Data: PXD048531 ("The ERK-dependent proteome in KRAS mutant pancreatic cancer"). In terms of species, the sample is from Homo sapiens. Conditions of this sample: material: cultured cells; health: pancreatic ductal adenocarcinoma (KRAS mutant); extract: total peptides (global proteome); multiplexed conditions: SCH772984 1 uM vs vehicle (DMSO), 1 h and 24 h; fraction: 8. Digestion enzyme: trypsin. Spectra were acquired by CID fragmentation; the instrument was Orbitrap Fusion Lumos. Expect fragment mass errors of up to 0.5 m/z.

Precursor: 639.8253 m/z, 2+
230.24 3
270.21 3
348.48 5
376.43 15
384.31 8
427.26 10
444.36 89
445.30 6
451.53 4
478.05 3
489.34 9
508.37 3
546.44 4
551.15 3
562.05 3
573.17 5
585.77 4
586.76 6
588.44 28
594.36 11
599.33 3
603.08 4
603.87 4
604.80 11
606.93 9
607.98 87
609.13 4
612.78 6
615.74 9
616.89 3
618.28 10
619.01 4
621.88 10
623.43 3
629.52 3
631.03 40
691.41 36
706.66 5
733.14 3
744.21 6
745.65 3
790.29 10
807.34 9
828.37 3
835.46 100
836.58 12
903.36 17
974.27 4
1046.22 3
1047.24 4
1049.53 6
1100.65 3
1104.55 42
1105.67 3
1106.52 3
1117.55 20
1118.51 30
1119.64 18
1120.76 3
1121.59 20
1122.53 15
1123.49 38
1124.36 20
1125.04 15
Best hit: (+304.21)-ALGC(+57.02)EPGDR
Confidence: high
Runners-up: none
Calculated mass: 1277.6359 Da; Mass error: +0.1 ppm; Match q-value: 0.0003; From protein: Mitochondrial basic amino acids transporter (SLC25A29, Q8N8R3); Residues: 178-186; Species: Homo sapiens
Matched peaks: 376.43: b1; 427.26: y4-NH3; 444.36: y4; 445.30: y4 13C; 489.34: b2; 546.44: b3; 631.03: precursor-H2O 2+; 790.29: y7; 835.46: b5; 836.58: b5 13C; 903.36: y8; 1104.55: b8; 1105.67: b8 13C